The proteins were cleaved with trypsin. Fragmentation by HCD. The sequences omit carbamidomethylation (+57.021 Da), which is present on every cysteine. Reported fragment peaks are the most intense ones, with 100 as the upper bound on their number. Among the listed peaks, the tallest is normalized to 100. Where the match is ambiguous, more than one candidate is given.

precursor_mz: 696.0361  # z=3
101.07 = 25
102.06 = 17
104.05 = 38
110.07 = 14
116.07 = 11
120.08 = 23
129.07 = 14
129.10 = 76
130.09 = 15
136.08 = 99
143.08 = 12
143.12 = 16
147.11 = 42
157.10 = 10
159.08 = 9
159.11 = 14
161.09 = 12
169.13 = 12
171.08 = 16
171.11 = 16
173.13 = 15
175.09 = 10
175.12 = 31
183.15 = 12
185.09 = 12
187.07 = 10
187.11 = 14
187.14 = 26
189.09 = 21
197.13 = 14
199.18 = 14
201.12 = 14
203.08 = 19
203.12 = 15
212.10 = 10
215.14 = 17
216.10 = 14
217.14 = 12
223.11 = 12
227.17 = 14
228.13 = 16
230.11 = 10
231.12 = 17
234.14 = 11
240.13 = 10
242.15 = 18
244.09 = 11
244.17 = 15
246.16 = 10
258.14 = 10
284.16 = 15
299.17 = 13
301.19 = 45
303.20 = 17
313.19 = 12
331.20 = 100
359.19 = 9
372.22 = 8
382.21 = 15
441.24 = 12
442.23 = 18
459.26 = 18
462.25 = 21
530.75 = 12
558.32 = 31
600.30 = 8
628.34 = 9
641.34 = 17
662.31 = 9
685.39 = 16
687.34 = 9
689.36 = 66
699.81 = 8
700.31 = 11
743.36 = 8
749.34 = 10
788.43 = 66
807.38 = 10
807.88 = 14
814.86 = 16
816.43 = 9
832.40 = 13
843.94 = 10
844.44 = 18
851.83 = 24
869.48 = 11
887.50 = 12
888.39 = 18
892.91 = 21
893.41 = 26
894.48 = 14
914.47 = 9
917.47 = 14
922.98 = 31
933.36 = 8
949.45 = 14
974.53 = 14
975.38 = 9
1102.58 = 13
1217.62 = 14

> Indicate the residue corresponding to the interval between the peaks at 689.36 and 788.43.
The residue matching the gap of 99.07 is valine (V), residue mass 99.07.

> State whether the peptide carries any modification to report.
Yes. Modification entry: deamidation on N11.

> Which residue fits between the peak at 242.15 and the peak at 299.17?
Subtraction gives 57.02, which matches the residue mass of glycine (G) (57.02).

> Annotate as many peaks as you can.
* 147.11 = y1
* 234.14 = y2
* 331.20 = y3
* 459.26 = y4
* 558.32 = y5
* 689.36 = y6
* 788.43 = y7
* 887.50 = y8
* 974.53 = y9
* 1102.58 = y11
* 1217.62 = y12
* 843.94 = y17++
* 922.98 = y19++
* 129.07 = b2
* 242.15 = b3
* 299.17 = b4
* 869.48 = b10
* 600.30 = b14++
* 129.10 = y1-H2O
* 130.09 = y1-NH3
* 313.19 = y3-H2O
* 157.10 = y3-H2O++
* 441.24 = y4-H2O
* 442.23 = y4-NH3
* 914.47 = y19-NH3++
* 382.21 = b5-H2O
* 101.07 = a2
* 216.10 = internal-GTG
* 228.13 = internal-GLG
* 240.13 = internal-ASV-H2O
* 244.09 = internal-N(+0.98)GA
* 258.14 = internal-ASV
* 104.05 = immonium M
* 844.44 = y17++ iso1

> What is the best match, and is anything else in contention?
- AGLGTGGQKVN(+0.98)GASVVMVQPSK: near certain

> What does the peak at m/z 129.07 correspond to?
The ion b2 gives the peak at m/z 129.07; it corresponds to the first 2 residues (AG), charge 1+.

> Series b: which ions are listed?
b2, b3, b4, b10 and b14.

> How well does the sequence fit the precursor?
The expected m/z is 696.0369, making the error -1.1 ppm.

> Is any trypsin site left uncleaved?
1, on the C-terminal side of K9.